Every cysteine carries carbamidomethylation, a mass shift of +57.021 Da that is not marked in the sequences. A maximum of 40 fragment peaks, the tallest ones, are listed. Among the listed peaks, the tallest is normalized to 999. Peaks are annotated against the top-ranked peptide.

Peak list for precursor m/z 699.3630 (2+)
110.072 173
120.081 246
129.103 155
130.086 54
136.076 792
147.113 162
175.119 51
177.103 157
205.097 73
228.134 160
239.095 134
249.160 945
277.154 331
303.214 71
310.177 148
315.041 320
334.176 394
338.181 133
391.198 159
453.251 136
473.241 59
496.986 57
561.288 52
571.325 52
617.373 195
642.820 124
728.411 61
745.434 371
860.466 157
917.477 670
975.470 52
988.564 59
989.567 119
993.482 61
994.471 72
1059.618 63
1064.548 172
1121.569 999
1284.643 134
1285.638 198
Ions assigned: 147.113: y1; 303.214: y2; 617.373: y5; 745.434: y6; 860.466: y7; 917.477: y8; 1064.548: y9; 1121.569: y10; 561.288: y10^2+; 1284.643: y11; 642.820: y11^2+; 277.154: b2; 334.176: b3; 129.103: y1-H2O; 130.086: y1-NH3; 728.411: y6-NH3; 249.160: a2; 177.103: int(GF-CO); 205.097: int(GF); 228.134: int(NL); 120.081: imm F; 136.076: imm Y; 1285.638: y11 M+1
Plausible peptides:
1. IYGFGDQSNLRK: 99%
Chemical formula: C62H96N18O19 | Theoretical neutral mass: 1396.7099 Da | Error: +1.1 ppm | Taxon: Homo sapiens | Measured neutral mass: 1396.711 Da

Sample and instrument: Species sampled: Homo sapiens. Sample conditions: strain: HEK293T; material: cells; method: Q Exactive, data-dependent MS/MS. Fragmented by HCD.